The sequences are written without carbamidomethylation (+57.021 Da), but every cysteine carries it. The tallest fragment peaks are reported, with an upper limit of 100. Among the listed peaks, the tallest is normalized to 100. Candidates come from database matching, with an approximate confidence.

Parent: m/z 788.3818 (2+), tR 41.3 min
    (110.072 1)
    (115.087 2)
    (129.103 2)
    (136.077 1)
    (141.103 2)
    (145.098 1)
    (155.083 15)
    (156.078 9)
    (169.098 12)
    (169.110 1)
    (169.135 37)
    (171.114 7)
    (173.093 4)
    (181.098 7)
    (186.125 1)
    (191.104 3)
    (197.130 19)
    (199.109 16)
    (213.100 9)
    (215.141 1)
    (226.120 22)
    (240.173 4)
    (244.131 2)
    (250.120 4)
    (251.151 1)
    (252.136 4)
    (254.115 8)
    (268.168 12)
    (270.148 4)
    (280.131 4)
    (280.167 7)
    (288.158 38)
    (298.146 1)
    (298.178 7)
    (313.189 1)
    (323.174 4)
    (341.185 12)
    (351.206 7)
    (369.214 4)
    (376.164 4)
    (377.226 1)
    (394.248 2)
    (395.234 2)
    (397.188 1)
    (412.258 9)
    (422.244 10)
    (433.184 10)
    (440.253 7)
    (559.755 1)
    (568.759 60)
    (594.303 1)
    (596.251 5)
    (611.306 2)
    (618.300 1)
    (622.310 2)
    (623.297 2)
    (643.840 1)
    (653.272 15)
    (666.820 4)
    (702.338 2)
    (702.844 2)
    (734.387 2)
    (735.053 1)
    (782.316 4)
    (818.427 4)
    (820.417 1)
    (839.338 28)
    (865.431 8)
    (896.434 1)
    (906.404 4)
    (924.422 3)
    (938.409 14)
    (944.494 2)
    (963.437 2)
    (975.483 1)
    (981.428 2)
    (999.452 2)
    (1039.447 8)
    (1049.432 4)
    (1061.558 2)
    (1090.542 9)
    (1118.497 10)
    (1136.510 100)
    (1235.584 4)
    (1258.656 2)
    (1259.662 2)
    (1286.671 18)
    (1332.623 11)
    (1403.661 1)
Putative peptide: ATAPVPTVGEGYGYGH 0.99
PTMs: none
Monoisotopic mass: 1574.7365 Da
Precursor mass error: +7.9 ppm
Intensity explained: 77%
Protein match: RNA-binding protein 4 (RBM4, Q9BWF3)
Taxon: Homo sapiens
Neutral mass: 1574.749 Da
Residues the ladder does not order: A1-T2
Peak labels: {"y(11)": 1136.510, "y(11) 2+": 568.759, "int PV-CO": 169.135, "y(8)": 839.338, "b(3)-H2O": 226.120, "int PV": 197.130, "int PT": 199.109, "y(6)": 653.272, "b(2)-H2O": 155.083, "y(9)": 938.409, "b(4)": 341.185, "int AP": 169.098, "int APV": 268.168, "y(13)": 1332.623, "b(5)-H2O": 422.244, "y(11)-H2O": 1118.497, "y(4)": 433.184, "a(5)": 412.258, "y(2)": 213.100, "y(1)": 156.078, "y(10)": 1039.447, "int PT-CO": 171.114, "int VPT": 298.178, "int VPT-H2O": 280.167, "b(5)": 440.253, "int PT-H2O": 181.098, "y(5)": 596.251, "int TAP": 270.148, "y(13) 2+": 666.820, "y(12)": 1235.584, "b(4)-H2O": 323.174, "b(2)": 173.093, "y(7)": 782.316, "int TAPV": 369.214, "int TAP-H2O": 252.136, "y(3)": 376.164, "int PVPT": 395.234, "y(14) 2+ isotope": 702.844, "y(14) 2+": 702.338, "int AP-CO": 141.103, "b(3)": 244.131, "immonium Y": 136.077, "y(14)": 1403.661, "a(2)": 145.098, "y(11)-H2O 2+": 559.755, "immonium H": 110.072, "a(4)": 313.189}

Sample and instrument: Sampled organism(s): Homo sapiens. The spectra were recorded with HCD fragmentation.